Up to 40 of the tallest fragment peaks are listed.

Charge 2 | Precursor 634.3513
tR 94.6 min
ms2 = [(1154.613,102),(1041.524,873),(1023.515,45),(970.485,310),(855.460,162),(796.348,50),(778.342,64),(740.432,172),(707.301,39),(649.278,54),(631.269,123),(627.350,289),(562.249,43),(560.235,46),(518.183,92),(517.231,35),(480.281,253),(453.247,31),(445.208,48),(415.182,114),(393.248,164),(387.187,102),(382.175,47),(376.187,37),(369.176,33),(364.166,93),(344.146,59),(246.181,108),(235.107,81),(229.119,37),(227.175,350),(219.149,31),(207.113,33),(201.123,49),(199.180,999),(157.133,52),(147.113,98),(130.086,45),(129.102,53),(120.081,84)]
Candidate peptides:
1. LLADDIFSFVK - near certain
Precursor mass error: +1.6 ppm
Bonds covered: 10 of 10
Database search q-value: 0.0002
Source protein: Epoxide hydrolase (406152, A0A7M7R746)
Protein's organism: Apis mellifera
Precursor neutral mass: 1266.688 Da
Stretches of unproven order: none
Fragment annotation: 120.081 [F immonium], 129.102 [y1-H2O], 130.086 [y1-NH3], 147.113 [y1], 199.180 [a2], 201.123 [int. DI-CO], 207.113 [int. FS-CO], 227.175 [b2], 229.119 [int. DI], 235.107 [int. FS], 246.181 [y2], 344.146 [int. DDI], 364.166 [int. FSF-H2O], 376.187 [int. DIF], 382.175 [int. FSF], 393.248 [y3], 415.182 [int. LADD], 480.281 [y4], 627.350 [y5], 740.432 [y6], 855.460 [y7], 970.485 [y8], 1023.515 [y9-H2O], 1041.524 [y9], 1154.613 [y10]

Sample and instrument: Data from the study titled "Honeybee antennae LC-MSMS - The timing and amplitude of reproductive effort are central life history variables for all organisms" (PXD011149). The sample was taken from Apis mellifera. The study asks why honey bees selected for royal jelly production raise far more queens, focusing on sensory differences in nurse bees. Antennal proteomes of nurse bees from unselected Italian bees and royal jelly bees (3 colonies each) were compared by label-free quantification. Protease for the digest: trypsin. What were the spectra measured on? Q Exactive.